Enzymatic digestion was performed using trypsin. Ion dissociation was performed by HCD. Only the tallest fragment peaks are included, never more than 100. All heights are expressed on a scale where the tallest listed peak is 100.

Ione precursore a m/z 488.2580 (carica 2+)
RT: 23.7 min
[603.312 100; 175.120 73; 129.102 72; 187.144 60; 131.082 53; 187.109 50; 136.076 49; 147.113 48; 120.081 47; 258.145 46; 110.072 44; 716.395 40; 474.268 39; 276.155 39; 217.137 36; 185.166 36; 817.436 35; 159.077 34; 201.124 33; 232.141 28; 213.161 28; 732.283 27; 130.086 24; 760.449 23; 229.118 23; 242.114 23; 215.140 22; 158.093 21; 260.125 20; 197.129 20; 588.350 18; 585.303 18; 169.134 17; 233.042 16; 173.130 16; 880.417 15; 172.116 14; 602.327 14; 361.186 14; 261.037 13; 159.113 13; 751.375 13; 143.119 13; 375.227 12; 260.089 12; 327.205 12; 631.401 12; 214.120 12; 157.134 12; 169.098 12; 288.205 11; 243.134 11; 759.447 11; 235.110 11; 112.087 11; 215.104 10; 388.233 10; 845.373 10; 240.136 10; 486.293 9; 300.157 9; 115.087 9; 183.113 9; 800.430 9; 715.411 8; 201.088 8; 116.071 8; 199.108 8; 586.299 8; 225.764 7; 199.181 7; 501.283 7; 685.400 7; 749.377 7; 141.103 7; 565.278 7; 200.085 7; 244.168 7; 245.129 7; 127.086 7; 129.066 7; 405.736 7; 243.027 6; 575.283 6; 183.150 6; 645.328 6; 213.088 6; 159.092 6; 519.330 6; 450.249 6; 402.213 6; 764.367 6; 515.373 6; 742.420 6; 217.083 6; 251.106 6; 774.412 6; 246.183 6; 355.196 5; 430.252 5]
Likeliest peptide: SATIEIEGR
Probability correct: 99%
Other contenders: none
Modified residues: none
Elemental formula: C40H70N12O16
Error: -1.9 ppm
Matched intensity: 26%
Bonds covered: 7 of 8
Order taken from the database: S1-A2
Labelled peaks: y5 at 603.312, y1 at 175.120, a2 at 131.082, y6 at 716.395, y4 at 474.268, b2 at 159.077, y2 at 232.141, b3-H2O at 242.114, y1-NH3 at 158.093, b3 at 260.125, y5-H2O at 585.303, y3 at 361.186, immonium R-NH3 at 112.087, IEG internal at 300.157, b4-H2O at 355.196